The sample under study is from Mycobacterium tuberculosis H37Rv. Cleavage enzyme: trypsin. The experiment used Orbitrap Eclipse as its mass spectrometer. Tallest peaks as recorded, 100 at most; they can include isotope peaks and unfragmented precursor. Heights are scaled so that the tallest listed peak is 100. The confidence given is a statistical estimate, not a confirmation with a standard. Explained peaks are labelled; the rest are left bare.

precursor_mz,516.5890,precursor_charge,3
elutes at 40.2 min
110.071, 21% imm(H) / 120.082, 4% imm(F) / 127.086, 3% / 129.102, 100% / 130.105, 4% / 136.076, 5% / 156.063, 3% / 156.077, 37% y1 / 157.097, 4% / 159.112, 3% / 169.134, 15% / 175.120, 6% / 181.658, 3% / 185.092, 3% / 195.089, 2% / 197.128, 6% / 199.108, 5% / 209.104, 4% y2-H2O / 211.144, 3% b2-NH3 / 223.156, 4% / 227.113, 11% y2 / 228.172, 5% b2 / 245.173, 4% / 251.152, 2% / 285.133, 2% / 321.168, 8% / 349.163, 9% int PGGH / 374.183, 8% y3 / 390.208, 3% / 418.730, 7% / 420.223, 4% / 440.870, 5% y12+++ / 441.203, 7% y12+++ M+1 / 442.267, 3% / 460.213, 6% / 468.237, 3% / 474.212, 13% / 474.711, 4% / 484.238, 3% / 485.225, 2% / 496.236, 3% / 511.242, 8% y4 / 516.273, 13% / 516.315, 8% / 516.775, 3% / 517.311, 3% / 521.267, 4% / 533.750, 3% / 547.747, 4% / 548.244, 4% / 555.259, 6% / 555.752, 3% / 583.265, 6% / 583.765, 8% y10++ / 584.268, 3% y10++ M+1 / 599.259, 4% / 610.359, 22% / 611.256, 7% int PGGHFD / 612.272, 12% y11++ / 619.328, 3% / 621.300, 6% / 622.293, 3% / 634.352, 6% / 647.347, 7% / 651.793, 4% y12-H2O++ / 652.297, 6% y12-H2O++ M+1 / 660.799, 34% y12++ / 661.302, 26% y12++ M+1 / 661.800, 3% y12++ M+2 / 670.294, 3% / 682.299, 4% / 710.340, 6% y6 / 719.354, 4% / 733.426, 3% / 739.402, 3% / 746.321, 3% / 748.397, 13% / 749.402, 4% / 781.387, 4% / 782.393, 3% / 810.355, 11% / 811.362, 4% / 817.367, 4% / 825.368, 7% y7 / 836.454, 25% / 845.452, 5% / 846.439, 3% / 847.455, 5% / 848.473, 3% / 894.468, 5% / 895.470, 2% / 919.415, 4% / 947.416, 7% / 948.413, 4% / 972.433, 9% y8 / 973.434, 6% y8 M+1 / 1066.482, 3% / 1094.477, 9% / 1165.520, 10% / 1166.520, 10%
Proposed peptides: {"VKPGGHFDAQHFAH": 0.99}
Formula: C71H98N22O18
Calculated mass: 1546.7429 Da
Precursor mass error: +1.4 ppm
Matched intensity: 34%
Cleavages seen: 10 of 13
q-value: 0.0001
Protein: Glutamate decarboxylase (gadB, I6YG46)
Precursor neutral mass: 1546.745 Da